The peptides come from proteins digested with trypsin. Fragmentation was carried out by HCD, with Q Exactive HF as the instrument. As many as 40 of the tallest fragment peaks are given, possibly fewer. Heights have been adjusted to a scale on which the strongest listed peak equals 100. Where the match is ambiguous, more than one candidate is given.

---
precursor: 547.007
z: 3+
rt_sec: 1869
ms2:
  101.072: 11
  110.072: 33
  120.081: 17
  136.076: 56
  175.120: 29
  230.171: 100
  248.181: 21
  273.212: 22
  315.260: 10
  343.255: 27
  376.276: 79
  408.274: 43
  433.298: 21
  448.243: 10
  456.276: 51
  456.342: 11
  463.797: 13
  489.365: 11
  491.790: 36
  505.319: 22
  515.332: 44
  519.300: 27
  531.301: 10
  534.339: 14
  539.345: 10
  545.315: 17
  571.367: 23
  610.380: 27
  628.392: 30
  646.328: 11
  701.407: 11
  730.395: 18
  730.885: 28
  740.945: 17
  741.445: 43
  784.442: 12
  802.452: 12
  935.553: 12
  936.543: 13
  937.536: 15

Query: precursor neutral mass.
1637.999 Da, where the mass equals 3 times (m/z − 1.00728).

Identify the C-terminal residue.
K (lysine).

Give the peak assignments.
376.276: y1
539.345: y2
610.380: y3
343.255: b1
408.274: b3(2+)
315.260: a1
136.076: imm(Y)
230.171: whole tag

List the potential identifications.
1. [TMT6plex]-IK[TMT6plex]DVDAYK[TMT6plex] 99%